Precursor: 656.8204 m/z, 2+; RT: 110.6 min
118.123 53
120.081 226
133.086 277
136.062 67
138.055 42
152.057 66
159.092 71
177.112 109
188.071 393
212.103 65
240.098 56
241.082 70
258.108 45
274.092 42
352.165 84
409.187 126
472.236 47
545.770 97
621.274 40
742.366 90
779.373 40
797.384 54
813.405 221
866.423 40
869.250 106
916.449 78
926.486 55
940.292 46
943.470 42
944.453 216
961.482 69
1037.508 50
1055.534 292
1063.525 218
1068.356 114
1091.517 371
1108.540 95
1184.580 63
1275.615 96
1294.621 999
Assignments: 352.165 is y2, 742.366 is y5, 813.405 is y6, 926.486 is y7, 1055.534 is y8, 1184.580 is y9, 258.108 is b2, 961.482 is b8, 1108.540 is b9, 240.098 is b2-H2O, 241.082 is b2-NH3, 797.384 is b7-NH3, 943.470 is b8-H2O, 944.453 is b8-NH3, 472.236 is b8-H2O++, 1091.517 is b9-NH3, 545.770 is b9-H2O++, 120.081 is F immonium, 159.092 is W immonium
Best match: QEELARSFFW
Assignment confidence: high, 99%
Lower-ranked matches: none
Formula: C62H85N15O17
Calculated mass: 1311.6248 Da
Source protein: Serine/threonine-protein kinase pim-1 (PIM1, P11309)
Residues: 140-149
Species: Homo sapiens
Neutral mass: 1311.626 Da
Stretches of unproven order: R6-F8

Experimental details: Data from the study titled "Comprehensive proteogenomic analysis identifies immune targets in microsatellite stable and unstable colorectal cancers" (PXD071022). The sample is from Homo sapiens. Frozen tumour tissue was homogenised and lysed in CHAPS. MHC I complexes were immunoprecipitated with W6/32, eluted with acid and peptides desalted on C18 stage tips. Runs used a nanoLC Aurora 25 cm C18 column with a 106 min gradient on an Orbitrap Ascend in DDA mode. The sample: material: primary tumor tissue (rectum); clinical group: rectum adenocarcinoma; extract: HLA class I peptides (W6/32 immunoprecipitation). Prep note: protease digestion skipped. Instrument of acquisition: Orbitrap Ascend.